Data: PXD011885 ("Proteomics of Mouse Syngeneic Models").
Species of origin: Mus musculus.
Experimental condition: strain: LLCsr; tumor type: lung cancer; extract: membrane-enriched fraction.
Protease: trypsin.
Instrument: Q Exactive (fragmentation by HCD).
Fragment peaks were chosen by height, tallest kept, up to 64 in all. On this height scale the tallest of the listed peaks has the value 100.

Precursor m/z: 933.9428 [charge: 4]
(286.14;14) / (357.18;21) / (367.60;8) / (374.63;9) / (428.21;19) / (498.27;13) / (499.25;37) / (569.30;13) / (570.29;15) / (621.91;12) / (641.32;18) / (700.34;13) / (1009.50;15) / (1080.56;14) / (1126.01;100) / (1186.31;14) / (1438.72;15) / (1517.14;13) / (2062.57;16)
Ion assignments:
- 1009.50: y8
- 1080.56: y9
- 1438.72: y12
- 1126.01: y20^2+
- 286.14: b3
- 357.18: b4
- 428.21: b5
- 499.25: b6
- 570.29: b7
- 641.32: b8
Leading candidate: [Acetyl]-ATAAAAAAAAAAAAAAAMAPPGC[Carbamidomethyl]PGSC[Carbamidomethyl]PNFAVVC[Carbamidomethyl]SFLER
Confidence: 90%
Mods: acetylation on the N-terminus, carbamidomethylation on C23, carbamidomethylation on C27 and carbamidomethylation on C34
Molecular formula: C159H250N46O50S4
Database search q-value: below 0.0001
Organism: Mus musculus
Neutral mass: 3731.742 Da
Order not fixed by the main ion series: A1-A3, A9-A19, P20-C27, P28-F30, V32-R39